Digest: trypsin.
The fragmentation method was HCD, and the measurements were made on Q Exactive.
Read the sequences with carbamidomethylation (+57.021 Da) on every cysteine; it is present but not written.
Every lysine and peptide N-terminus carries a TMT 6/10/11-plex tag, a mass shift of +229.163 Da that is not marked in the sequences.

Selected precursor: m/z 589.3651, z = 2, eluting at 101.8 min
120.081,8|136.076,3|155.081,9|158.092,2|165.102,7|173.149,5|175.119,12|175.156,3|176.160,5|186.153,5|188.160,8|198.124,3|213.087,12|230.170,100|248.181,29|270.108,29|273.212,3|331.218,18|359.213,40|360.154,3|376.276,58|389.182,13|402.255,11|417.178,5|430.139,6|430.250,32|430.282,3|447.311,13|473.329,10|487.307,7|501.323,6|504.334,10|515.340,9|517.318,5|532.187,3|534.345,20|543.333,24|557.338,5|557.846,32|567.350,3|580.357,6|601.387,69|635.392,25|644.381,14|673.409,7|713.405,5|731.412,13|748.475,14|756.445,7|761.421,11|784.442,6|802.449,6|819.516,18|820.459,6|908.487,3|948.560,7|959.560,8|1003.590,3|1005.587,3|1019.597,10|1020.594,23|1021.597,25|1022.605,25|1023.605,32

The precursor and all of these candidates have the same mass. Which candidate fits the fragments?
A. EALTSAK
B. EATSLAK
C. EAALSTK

The peptide is EALTSAK (A).

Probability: 99%
Interpreted peaks: 230.170 (intact tag); 331.218 (a1); 359.213 (b1); 376.276 (y1); 402.255 (a2); 430.250 (b2); 430.282 (y2-NH3); 447.311 (y2); 515.340 (a3); 517.318 (y3-NH3); 534.345 (y3); 543.333 (b3); 580.357 (prec-H2O++); 635.392 (y4); 644.381 (b4); 713.405 (b5-H2O); 731.412 (b5); 748.475 (y5); 784.442 (b6-H2O); 802.449 (b6); 819.516 (y6)